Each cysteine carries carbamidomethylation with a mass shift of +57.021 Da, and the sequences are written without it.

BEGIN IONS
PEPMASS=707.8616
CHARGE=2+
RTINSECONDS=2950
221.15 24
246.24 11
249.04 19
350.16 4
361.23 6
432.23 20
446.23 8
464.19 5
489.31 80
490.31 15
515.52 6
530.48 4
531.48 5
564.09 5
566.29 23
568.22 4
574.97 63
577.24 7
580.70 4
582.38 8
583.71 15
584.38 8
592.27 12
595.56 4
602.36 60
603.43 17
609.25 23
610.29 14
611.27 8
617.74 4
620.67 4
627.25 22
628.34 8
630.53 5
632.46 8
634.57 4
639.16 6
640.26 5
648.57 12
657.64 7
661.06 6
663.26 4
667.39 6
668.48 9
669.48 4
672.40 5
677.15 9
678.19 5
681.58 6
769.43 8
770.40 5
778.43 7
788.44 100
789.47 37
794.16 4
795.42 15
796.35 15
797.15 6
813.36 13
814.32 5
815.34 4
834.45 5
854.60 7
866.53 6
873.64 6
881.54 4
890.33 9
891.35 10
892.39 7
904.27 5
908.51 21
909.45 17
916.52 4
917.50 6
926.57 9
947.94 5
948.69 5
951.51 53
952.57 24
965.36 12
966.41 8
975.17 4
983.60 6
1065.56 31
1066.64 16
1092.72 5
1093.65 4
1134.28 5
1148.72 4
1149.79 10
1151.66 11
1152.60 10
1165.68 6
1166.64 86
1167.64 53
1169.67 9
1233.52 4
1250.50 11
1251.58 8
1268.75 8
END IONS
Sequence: TFTNYWIGWVK
Match confidence: 99%
Other candidates: none close
Modifications: none
Chemical formula: C71H95N15O16
Precursor mass error: +0.4 ppm
Intensity explained: 66%
Cleavages seen: 9 of 10
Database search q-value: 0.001
Cleavage: one end was not made by the enzyme
Order taken from the database: T1-F2
Assignments: 788.44 y6, 1166.64 y9, 489.31 y4, 574.97 y9-H2O++, 602.36 y5, 1167.64 y9 13C, 951.51 y7, 789.47 y6 13C, 1065.56 y8, 221.15 a2, 952.57 y7 13C, 609.25 b5-H2O, 627.25 b5, 908.51 b7-H2O, 432.23 y3, 249.04 b2, 603.43 y5 13C, 1066.64 y8 13C, 490.31 y4 13C, 795.42 b6-H2O, 583.71 y9++, 813.36 b6, 965.36 b8-H2O, 246.24 y2, 1169.67 b9, 926.57 b7, 1268.75 b10, 446.23 b4-H2O, 628.34 b5 13C, 983.60 b8, 814.32 b6 13C, 464.19 b4, 350.16 b3

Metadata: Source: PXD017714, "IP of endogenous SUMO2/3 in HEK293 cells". The sample was obtained from Homo sapiens. The study identifies endogenously SUMO2/3-modified proteins in HEK293 cells with tetracycline-induced BirA*-glucocorticoid receptor expression. Cells were treated with dexamethasone or ethanol vehicle, combined with heat shock (43 °C) or normal temperature (37 °C), in two biological replicates, and a normal IgG immunoprecipitation served as control. Sample details: strain: HEK293 Flp-In T-REx; material: cells; genotype: tetracycline-inducible BirA*-glucocorticoid receptor (wild type GR); treatment: vehicle (ethanol); time: 2 h; temperature: 37 °C (no heat shock); extract: SUMO2/3 immunoprecipitation. enzyme=trypsin. Run on LTQ Orbitrap Elite, fragmented with CID. The fragment scans are low resolution (about ±0.5 m/z).